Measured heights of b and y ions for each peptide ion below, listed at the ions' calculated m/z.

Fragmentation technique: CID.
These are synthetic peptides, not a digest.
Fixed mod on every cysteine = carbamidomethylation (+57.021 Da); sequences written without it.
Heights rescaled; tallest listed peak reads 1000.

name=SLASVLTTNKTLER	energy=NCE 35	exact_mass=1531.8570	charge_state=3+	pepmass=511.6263
#m/z;Intensity;Ion
175.119;4;y_1
201.123;90;b_2
209.126;1;y_3++
272.160;20;b_3
304.162;2;y_2
323.698;4;y_5++
359.193;8;b_4
417.246;9;y_3
431.243;19;y_7++
458.261;14;b_5
481.767;36;y_8++
518.293;11;y_4
538.309;85;y_9++
558.817;7;b_11++
571.345;10;b_6
587.843;45;y_10++
615.359;3;b_12++
631.359;91;y_11++
646.388;7;y_5
666.878;1000;y_12++
672.393;5;b_7
679.880;2;b_13++
723.420;8;y_13++
760.431;21;y_6
773.440;1;b_8
887.483;2;b_9
962.527;1;y_8
1015.578;1;b_10
1075.611;1;y_9
1116.626;1;b_11
1174.679;1;y_10

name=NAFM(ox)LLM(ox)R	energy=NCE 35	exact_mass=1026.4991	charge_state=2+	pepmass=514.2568
#m/z;Intensity;Ion
175.119;85;y_1
186.087;145;b_2
322.154;248;y_2
333.156;302;b_3
348.183;29;y_5++
421.717;1000;y_6++
435.238;274;y_3
457.235;235;y_7++
480.191;156;b_4
548.323;365;y_4
593.275;107;b_5
695.358;702;y_5
706.359;126;b_6
842.426;929;y_6
853.395;131;b_7
913.463;9;y_7

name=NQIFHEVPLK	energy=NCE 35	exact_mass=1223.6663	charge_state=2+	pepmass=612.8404
#m/z;Intensity;Ion
243.109;238;b_2
260.197;37;y_2
293.184;7;y_5++
356.193;262;b_3
357.250;552;y_3
361.713;17;y_6++
434.719;21;b_7++
435.248;21;y_7++
456.318;210;y_4
483.246;53;b_8++
491.790;113;y_8++
503.261;60;b_4
539.788;39;b_9++
555.819;137;y_9++
585.361;154;y_5
640.320;96;b_5
722.420;367;y_6
769.363;242;b_6
868.431;781;b_7
869.488;1000;y_7
965.484;35;b_8
982.572;504;y_8
1078.568;212;b_9
1110.631;1;y_9

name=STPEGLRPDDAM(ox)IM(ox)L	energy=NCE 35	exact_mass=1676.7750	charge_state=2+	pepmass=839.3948
#m/z;Intensity;Ion
279.137;51;y_2
371.198;1;b_7++
392.221;48;y_3
415.182;8;b_4
419.725;1;b_8++
472.204;1;b_5
477.238;2;b_9++
539.257;23;y_4
547.254;1;y_9++
570.270;2;b_11++
585.288;8;b_6
610.294;32;y_5
632.307;4;y_11++
643.788;12;b_12++
700.330;56;b_13++
725.321;20;y_6
741.389;309;b_7
745.355;1000;y_13++
773.847;341;b_14++
795.879;9;y_14++
937.401;234;y_8
953.469;38;b_9
1068.496;54;b_10
1093.502;79;y_9
1139.533;47;b_11
1206.586;11;y_10
1263.607;49;y_11
1286.568;116;b_12
1392.650;3;y_12
1399.652;192;b_13
1489.703;16;y_13
1546.688;1;b_14

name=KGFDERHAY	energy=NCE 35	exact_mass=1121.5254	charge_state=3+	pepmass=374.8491
#m/z;Intensity;Ion
167.100;1;b_3++
182.081;40;y_1
186.124;1;b_2
224.613;1;b_4++
253.118;31;y_2
273.643;19;y_4++
289.134;1;b_5++
333.192;2;b_3
338.164;1000;y_5++
367.185;1;b_6++
390.177;2;y_3
395.678;2;y_6++
435.714;49;b_7++
448.219;260;b_4
469.212;7;y_7++
471.233;110;b_8++
497.723;109;y_8++
546.278;1;y_4
577.262;3;b_5
675.321;1;y_5
733.363;1;b_6
790.348;1;y_6
870.422;1;b_7

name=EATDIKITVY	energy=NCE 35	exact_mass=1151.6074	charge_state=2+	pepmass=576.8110
#m/z;Intensity;Ion
182.081;825;y_1
201.087;115;b_2
281.150;319;y_2
302.135;26;b_3
382.197;59;y_3
386.216;3;b_7++
417.162;95;b_4
436.740;40;b_8++
476.771;139;y_8++
486.274;318;b_9++
495.281;181;y_4
512.290;467;y_9++
530.246;346;b_5
623.376;902;y_5
658.341;50;b_6
736.460;153;y_6
771.425;211;b_7
851.487;135;y_7
872.472;181;b_8
952.535;192;y_8
971.541;1000;b_9

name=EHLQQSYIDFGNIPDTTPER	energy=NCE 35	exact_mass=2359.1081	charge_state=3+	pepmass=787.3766
#m/z;Intensity;Ion
267.109;3;b_2
359.672;1;y_6++
362.175;1;b_6++
380.193;4;b_3
401.214;76;y_3
408.198;106;y_7++
443.706;3;b_7++
464.740;17;y_8++
502.262;46;y_4
508.251;8;b_4
521.762;5;y_9++
550.273;14;y_10++
557.762;19;b_9++
603.310;41;y_5
631.296;23;b_10++
636.310;13;b_5
659.807;32;b_11++
681.320;7;y_12++
716.828;160;b_12++
718.337;21;y_6
723.342;17;b_6
737.862;17;y_13++
773.370;1000;b_13++
815.389;954;y_7
819.394;4;y_14++
821.897;6;b_14++
862.910;7;y_15++
879.410;11;b_15++
886.405;24;b_7
926.939;10;y_16++
928.473;34;y_8
929.934;28;b_16++
990.969;1;y_17++
999.489;22;b_8
1042.516;27;y_9
1047.510;5;y_18++
1099.538;42;y_10
1114.516;33;b_9
1246.606;3;y_11
1261.585;14;b_10
1318.606;3;b_11
1361.633;8;y_12
1432.649;5;b_12
1474.717;1;y_13
1545.733;37;b_13

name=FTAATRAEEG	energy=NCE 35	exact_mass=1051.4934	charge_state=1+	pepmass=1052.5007
#m/z;Intensity;Ion
320.160;16;b_3
391.198;9;b_4
405.162;2;y_4
492.245;12;b_5
561.263;29;y_5
648.346;277;b_6
662.310;27;y_6
719.383;76;b_7
733.348;43;y_7
804.385;113;y_8
848.426;792;b_8
905.432;52;y_9
977.469;1000;b_9

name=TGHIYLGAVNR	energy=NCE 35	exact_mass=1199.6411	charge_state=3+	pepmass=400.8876
#m/z;Intensity;Ion
145.085;1;y_2++
159.076;1;b_2
175.119;17;y_1
194.619;130;y_3++
205.113;1;b_4++
230.137;145;y_4++
258.648;375;y_5++
286.645;35;b_5++
289.162;469;y_2
296.135;13;b_3
315.190;113;y_6++
343.187;566;b_6++
371.698;96;b_7++
388.230;980;y_3
407.216;250;b_8++
409.219;25;b_4
453.264;9;y_8++
456.751;144;b_9++
459.267;317;y_4
516.289;1000;y_5
521.793;14;y_9++
550.304;11;y_10++
572.283;206;b_5
629.373;47;y_6
685.367;339;b_6
742.388;128;b_7
792.436;1;y_7
813.425;153;b_8
912.494;1;b_9

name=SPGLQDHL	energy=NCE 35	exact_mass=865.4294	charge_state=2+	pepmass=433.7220
#m/z;Intensity;Ion
132.102;6;y_1
185.092;160;b_2
242.114;87;b_3
256.627;9;y_4++
269.161;52;y_2
313.169;9;y_5++
341.680;41;y_6++
355.198;116;b_4
368.175;152;b_7++
384.188;100;y_3
390.206;1000;y_7++
483.256;25;b_5
512.246;274;y_4
598.283;38;b_6
625.330;121;y_5
682.352;604;y_6
735.342;68;b_7
779.405;18;y_7

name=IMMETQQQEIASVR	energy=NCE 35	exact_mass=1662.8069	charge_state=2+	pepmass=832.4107
#m/z;Intensity;Ion
245.132;30;b_2
274.187;75;y_2
361.219;529;y_3
376.172;51;b_3
432.257;762;y_4
505.215;139;b_4
529.783;15;y_9++
545.341;430;y_5
580.307;101;y_10++
606.263;81;b_5
674.383;384;y_6
710.348;1000;y_12++
734.321;249;b_6
802.442;531;y_7
862.380;172;b_7
930.500;531;y_8
990.438;156;b_8
1058.559;399;y_9
1119.481;277;b_9
1159.607;604;y_10
1232.565;522;b_10
1288.649;261;y_11
1303.602;474;b_11
1390.634;110;b_12
1419.690;162;y_12
1489.703;105;b_13
1550.730;2;y_13

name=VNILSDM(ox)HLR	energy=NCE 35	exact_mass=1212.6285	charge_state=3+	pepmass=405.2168
#m/z;Intensity;Ion
175.119;9;y_1
213.135;2;y_3++
214.119;236;b_2
286.652;49;y_4++
288.203;7;y_2
327.203;81;b_3
344.166;26;y_5++
387.682;337;y_6++
425.262;4;y_3
440.287;15;b_4
444.224;553;y_7++
463.724;1;b_8++
500.766;1000;y_8++
520.266;2;b_9++
527.319;3;b_5
557.787;307;y_9++
572.297;4;y_4
642.346;10;b_6
687.324;3;y_5
774.356;18;y_6
887.440;2;y_7

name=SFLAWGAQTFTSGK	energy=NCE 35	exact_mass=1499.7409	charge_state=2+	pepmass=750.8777
#m/z;Intensity;Ion
235.108;47;b_2
291.166;58;y_3
348.192;173;b_3
384.698;1;y_7++
392.214;130;y_4
419.229;170;b_4
420.217;19;y_8++
539.282;94;y_5
541.767;43;y_10++
577.285;146;y_11++
605.308;250;b_5
633.828;225;y_12++
640.330;171;y_6
662.330;79;b_6
707.362;2;y_13++
733.367;136;b_7
768.389;165;y_7
839.426;198;y_8
861.425;71;b_8
896.447;1000;y_9
962.473;72;b_9
1082.526;585;y_10
1109.542;97;b_10
1153.564;248;y_11
1210.589;77;b_11
1266.648;39;y_12
1297.621;34;b_12
1354.643;11;b_13